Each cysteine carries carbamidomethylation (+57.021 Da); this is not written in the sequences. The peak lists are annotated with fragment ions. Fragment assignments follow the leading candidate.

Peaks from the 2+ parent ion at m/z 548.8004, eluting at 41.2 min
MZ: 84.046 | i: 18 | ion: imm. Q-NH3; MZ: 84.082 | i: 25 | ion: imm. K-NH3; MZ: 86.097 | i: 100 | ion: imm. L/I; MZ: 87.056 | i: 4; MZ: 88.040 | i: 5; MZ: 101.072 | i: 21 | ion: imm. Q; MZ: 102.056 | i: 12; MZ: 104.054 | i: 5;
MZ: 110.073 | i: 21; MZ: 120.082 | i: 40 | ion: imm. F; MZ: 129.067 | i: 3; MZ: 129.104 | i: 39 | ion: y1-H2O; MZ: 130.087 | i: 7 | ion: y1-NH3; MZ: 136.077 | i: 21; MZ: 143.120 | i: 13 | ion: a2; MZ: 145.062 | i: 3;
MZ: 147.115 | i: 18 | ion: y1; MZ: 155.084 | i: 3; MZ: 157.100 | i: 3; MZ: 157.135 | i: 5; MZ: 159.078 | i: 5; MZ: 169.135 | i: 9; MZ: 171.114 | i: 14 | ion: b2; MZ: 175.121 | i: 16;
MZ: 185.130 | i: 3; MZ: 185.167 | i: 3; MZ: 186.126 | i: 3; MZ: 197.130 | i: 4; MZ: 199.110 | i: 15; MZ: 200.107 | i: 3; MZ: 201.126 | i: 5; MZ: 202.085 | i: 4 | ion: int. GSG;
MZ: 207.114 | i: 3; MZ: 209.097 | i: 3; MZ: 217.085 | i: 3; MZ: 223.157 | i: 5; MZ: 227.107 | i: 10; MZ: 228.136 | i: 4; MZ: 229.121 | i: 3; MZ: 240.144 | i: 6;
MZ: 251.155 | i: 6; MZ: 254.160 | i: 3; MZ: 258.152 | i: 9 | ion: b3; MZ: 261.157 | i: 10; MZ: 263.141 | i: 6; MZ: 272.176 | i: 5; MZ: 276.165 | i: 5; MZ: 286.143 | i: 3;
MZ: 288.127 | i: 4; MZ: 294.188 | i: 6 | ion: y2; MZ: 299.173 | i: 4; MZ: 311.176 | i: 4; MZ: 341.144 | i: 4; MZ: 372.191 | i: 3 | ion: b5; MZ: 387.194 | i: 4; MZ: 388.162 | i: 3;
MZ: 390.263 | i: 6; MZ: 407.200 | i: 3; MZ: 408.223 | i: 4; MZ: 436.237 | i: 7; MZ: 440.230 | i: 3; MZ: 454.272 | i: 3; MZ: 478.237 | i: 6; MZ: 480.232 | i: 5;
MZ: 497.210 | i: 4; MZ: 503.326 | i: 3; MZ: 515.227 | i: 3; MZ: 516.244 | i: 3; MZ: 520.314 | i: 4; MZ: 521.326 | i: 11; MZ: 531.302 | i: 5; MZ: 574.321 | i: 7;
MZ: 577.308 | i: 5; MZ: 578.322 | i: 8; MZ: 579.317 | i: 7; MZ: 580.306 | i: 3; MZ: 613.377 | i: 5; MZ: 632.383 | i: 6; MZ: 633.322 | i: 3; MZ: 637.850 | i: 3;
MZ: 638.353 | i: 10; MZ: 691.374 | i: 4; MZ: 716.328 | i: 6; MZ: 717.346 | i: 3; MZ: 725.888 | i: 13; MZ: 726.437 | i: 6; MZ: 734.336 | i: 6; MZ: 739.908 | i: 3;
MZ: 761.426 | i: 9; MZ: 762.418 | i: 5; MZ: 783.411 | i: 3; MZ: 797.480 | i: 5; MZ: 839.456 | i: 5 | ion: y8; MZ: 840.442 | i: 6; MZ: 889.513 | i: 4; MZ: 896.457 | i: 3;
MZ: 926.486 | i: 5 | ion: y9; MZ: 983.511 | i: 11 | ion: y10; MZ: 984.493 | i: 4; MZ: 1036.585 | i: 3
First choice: IGSGGFGQVFK
Est. probability: 85%
Could also be: another sequence or form (15%)
Formula: C51H77N13O14 | Monoisotopic mass: 1095.5713 Da | Organism: Homo sapiens | Observed mass: 1095.586 Da | Peptide ends: one end was not made by the enzyme | Stretches of unproven order: F6-V9

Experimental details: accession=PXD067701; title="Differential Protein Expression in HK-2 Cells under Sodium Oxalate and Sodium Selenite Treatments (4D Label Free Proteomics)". Biological source: Homo sapiens. The sample: strain: HK-2; material: cells. Cleavage enzyme: trypsin. The instrument in this experiment was Q Exactive; ions were fragmented by HCD.